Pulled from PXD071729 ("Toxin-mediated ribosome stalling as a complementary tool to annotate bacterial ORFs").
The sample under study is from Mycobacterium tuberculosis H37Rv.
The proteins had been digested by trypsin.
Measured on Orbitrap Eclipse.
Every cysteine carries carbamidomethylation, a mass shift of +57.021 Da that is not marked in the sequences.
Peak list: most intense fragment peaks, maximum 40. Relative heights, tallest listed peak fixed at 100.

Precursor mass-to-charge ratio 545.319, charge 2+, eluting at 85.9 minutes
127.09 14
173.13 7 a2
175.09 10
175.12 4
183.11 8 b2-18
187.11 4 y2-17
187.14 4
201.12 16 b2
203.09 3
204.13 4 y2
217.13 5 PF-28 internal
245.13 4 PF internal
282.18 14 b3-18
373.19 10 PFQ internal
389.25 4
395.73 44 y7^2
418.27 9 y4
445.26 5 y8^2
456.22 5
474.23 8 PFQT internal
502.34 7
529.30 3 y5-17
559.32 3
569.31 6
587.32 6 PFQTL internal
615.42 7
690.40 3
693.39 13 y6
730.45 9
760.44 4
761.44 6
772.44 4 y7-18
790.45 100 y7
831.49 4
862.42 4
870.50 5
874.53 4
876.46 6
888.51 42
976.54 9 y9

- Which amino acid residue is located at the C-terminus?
  It is lysine (K).

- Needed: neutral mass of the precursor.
  The m/z less the proton mass (1.00728), all multiplied by 2, is 1088.623 Da.

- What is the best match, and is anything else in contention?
  LSVPFQTLGK
Match probability: 0.99
Alternative assignments: none in contention
Likely co-fragmented peptide: AMGTDLLTIR, 2+, precursor 545.80. Ions: y1 175.12, b2 203.09, y3 389.25, y4 502.34, y5 615.42, y6 730.45, y7 831.49, y8 888.51